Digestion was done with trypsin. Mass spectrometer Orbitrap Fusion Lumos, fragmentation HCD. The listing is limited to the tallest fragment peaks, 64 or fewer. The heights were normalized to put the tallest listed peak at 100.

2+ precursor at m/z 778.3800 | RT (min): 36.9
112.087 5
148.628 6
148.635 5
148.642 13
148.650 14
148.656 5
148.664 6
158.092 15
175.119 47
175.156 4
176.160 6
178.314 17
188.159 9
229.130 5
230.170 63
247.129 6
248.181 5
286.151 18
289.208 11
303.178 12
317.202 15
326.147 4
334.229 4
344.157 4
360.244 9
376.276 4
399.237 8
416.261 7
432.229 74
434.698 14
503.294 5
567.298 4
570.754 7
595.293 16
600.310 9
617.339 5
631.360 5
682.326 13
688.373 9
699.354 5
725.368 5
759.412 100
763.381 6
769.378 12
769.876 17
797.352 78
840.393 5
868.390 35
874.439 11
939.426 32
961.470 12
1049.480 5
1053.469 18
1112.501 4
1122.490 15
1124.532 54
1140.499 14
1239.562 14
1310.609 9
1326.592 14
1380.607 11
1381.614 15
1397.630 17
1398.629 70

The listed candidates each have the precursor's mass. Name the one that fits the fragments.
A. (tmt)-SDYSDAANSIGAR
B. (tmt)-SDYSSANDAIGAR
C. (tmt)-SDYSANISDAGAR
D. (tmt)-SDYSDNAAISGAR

Best fit: A
Match counts for b and y ions: 21 for A, 14 for B, 11 for C and 15 for D.

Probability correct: 0.99
Fragment assignments: y1 175.119; y3 303.178; y4 416.261; y5 503.294; y6 617.339; y7 688.373; y8 759.412; y9 874.439; y10 961.470; y11 1124.532; y12 1239.562; b1 317.202; b2 432.229; b3 595.293; b4 682.326; b5 797.352; b6 868.390; b7 939.426; b8 1053.469; b9 1140.499; b11 1310.609; y1-NH3 158.092; y2-NH3 229.130; y3-NH3 286.151; y4-NH3 399.237; y6-NH3 600.310; b9-H2O 1122.490; a1 289.208; a3 567.298; a6 840.393; a9 1112.501; prec-H2O(2+) 769.378; int(AANS) 344.157; immonium R-NH3 112.087; whole tag 230.170; prec-H2O(2+)+i 769.876